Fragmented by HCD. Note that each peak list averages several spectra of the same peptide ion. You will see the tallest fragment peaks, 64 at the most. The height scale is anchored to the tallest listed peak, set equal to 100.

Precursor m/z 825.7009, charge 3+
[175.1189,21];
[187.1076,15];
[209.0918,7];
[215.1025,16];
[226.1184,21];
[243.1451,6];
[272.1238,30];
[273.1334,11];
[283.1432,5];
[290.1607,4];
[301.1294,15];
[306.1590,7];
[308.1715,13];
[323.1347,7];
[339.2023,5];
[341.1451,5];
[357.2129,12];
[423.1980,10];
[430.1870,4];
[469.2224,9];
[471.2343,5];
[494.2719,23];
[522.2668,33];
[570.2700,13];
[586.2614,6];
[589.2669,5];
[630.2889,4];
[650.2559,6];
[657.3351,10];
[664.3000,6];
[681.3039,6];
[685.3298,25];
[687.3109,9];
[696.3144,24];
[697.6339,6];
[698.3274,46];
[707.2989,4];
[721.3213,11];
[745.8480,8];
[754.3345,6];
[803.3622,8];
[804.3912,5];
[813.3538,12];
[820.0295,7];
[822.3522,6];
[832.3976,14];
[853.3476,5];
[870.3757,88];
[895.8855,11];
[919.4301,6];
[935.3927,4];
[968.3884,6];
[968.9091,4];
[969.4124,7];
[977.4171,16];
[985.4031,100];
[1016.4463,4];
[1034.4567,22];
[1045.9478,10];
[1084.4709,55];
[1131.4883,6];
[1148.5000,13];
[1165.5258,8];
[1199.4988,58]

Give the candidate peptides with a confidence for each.
VDGLHYFSDNKDVDGDQTYMR, probability 0.99

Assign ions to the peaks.
ion	m/z
y1	175.1189
a2	187.1076
b2	215.1025
int(NK)	243.1451
b3	272.1238
int(HY-CO)	273.1334
int(HY)	301.1294
y2	306.1590
int(GLH)	308.1715
int(DGLH)	423.1980
y3	469.2224
int(GLHY)	471.2343
a5	494.2719
b5	522.2668
y4	570.2700
b11-NH3++	630.2889
a6	657.3351
y11++	664.3000
y5-NH3	681.3039
b6	685.3298
b12-H2O++	687.3109
b12++	696.3144
y5	698.3274
y12++	721.3213
b13++	745.8480
y19+++	754.3345
b14++	803.3622
y6	813.3538
p-NH3+++	820.0295
y14++	822.3522
b7	832.3976
y7-NH3	853.3476
y7	870.3757
y15++	895.8855
b8	919.4301
y16-NH3++	968.9091
y16-NH3++ isotope	969.4124
y16++	977.4171
y8	985.4031
b9-H2O	1016.4463
b9	1034.4567
y17++	1045.9478
y9	1084.4709
b10	1148.5000
y10	1199.4988